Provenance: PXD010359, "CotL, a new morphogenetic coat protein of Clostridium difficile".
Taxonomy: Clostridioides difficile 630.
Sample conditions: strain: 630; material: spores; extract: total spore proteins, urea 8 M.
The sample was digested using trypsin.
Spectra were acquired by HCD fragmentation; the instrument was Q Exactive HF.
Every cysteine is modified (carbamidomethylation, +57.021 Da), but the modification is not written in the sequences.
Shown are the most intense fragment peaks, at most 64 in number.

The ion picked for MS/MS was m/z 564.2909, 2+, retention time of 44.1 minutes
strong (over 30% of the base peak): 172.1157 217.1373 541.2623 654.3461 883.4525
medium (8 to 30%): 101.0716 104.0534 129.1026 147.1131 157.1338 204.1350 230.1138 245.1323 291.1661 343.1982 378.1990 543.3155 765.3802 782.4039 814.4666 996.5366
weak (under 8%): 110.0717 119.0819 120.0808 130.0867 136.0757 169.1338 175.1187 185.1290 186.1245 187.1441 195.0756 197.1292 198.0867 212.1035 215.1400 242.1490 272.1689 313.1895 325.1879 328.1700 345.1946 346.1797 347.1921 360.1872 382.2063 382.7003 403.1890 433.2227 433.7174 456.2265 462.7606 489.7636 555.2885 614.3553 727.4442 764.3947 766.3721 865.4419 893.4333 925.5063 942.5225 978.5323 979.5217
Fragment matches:
| m/z | ion |
|---|---|
| 147.1131 | y1 +K |
| 204.1350 | y2 +G |
| 291.1661 | y3 +S |
| 378.1990 | y4 +S |
| 541.2623 | y5 +Y |
| 654.3461 | y6 +L |
| 782.4039 | y7 +Q |
| 883.4525 | y8 +T |
| 996.5366 | y9 +L |
| 245.1323 | b2 +ML |
| 346.1797 | b3 +T |
| 129.1026 | y1-18 |
| 130.0867 | y1-17 |
| 186.1245 | y2-18 |
| 360.1872 | y4-18 |
| 764.3947 | y7-18 |
| 765.3802 | y7-17 |
| 382.7003 | y7-18^2+ |
| 865.4419 | y8-18 |
| 433.2227 | y8-18^2+ |
| 433.7174 | y8-17^2+ |
| 978.5323 | y9-18 |
| 489.7636 | y9-18^2+ |
| 328.1700 | b3-18 |
| 456.2265 | b4-18 |
| 217.1373 | a2 |
| 555.2885 | prec-18^2+ |
| 187.1441 | internal LT-28 |
| 197.1292 | internal LT-18 |
| 212.1035 | internal TQ-18 |
| 215.1400 | internal LT |
| 230.1138 | internal TQ |
| 242.1490 | internal QL |
| 325.1879 | internal LTQ-18 |
| 343.1982 | internal LTQ |
| 101.0716 | Imm-Q |
| 104.0534 | Imm-M |
| 136.0757 | Imm-Y |
Proposed peptide: MLTQLYSSGK
Confidence: very high, 99%
Monoisotopic mass: 1126.5692 Da
Precursor mass error: -1.8 ppm
Cleavages seen: 9 of 9
Protein: Muramoyltetrapeptide carboxypeptidase,S66 family (CD630_13990, Q18BR8)
Species: Clostridioides difficile
Neutral mass: 1126.567 Da
Residues the ladder does not order: none